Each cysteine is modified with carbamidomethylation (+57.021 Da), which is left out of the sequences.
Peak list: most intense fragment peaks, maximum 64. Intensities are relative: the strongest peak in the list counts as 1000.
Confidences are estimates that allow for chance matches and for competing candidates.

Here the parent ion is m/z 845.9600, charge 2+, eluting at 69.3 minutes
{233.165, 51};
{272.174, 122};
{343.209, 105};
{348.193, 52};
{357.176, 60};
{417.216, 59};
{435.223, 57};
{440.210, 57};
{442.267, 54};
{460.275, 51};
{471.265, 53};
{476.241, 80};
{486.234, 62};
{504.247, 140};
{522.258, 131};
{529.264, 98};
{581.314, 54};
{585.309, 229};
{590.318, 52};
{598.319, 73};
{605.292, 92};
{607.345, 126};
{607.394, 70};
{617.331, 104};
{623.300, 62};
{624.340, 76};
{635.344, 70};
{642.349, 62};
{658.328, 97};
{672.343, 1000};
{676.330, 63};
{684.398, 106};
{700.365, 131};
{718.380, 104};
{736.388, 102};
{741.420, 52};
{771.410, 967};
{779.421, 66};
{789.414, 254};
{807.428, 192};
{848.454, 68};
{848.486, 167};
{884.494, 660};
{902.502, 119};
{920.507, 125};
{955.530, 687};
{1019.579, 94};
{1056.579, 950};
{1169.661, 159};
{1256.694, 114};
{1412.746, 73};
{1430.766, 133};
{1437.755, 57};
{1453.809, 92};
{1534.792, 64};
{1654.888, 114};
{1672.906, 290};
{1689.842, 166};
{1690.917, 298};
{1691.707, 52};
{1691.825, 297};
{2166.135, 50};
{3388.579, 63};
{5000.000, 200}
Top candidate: LFSSSLTALVSNQAPR
Conf.: 99%
Modifications: none
Molecular formula: C74H123N21O24
Mass error: +0.3 ppm
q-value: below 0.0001
Neutral mass: 1689.905 Da
Order taken from the database: P15-R16
Assigned peaks:
- 272.174: y2 +PR
- 343.209: y3 +A
- 471.265: y4 +Q
- 585.309: y5 +N
- 672.343: y6 +S
- 771.410: y7 +V
- 884.494: y8 +L
- 955.530: y9 +A
- 1056.579: y10 +T
- 1169.661: y11 +L
- 1256.694: y12 +S
- 1430.766: y14 +SS
- 789.414: y15 2+ +F
- 348.193: b3 +LFS
- 435.223: b4 +S
- 522.258: b5 +S
- 635.344: b6 +L
- 736.388: b7 +T
- 807.428: b8 +A
- 920.507: b9 +L
- 1019.579: b10 +V
- 1412.746: y14-H2O
- 417.216: b4-H2O
- 504.247: b5-H2O
- 617.331: b6-H2O
- 718.380: b7-H2O
- 902.502: b9-H2O
- 233.165: a2
- 607.345: a6
- 1690.917: precursor

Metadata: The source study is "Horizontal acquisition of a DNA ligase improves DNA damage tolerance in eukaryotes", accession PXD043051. Species of origin: Adineta vaga. Experimental condition: material: whole animal soluble protein extract. Proteins were cut into peptides with trypsin. MS used: timsTOF Pro.